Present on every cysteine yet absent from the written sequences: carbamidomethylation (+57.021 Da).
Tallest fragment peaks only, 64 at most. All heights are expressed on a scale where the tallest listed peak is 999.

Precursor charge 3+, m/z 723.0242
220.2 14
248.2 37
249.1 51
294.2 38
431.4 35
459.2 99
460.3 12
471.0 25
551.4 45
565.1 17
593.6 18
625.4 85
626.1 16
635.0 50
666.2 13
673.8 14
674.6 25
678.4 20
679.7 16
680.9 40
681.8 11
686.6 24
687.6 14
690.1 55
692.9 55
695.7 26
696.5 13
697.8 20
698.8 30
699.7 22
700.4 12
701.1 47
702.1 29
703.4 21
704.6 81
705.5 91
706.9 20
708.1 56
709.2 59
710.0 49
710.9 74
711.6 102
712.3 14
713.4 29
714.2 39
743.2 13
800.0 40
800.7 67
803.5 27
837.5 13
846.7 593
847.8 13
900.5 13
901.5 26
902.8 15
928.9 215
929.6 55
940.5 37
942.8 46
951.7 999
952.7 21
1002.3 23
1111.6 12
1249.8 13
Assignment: QHPLPSEEPLVHHDAGEFK (near certain, 99%)
Formula: C97H143N27O30; Precursor mass error: +0.6 ppm; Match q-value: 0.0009; Source protein: Pre-mRNA-splicing factor ATP-dependent RNA helicase PRP43 (PRP43, P53131); Taxon: Saccharomyces cerevisiae
Peak labels:
* 294.2 = y2
* 551.4 = y5
* 803.5 = y7
* 940.5 = y8
* 690.1 = y12^2
* 846.7 = y15^2
* 951.7 = y17^2
* 248.2 = b2-H2O
* 249.1 = b2-NH3
* 459.2 = b4-NH3
* 625.4 = y11^2 or b17^3
* 928.9 = b17-NH3^2 or b17-H2O^2
* 460.3 = b4-NH3 13C

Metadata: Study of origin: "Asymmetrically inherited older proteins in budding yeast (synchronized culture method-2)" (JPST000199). Species sampled: Saccharomyces cerevisiae. Experimental condition: run type: fraction series; material: mother cells; time: one synchronized cell cycle from virgin G1 cells; fraction: 8. Cleavage enzyme: trypsin. MS instrument: LTQ Orbitrap. Expect fragment mass errors of up to 0.5 m/z.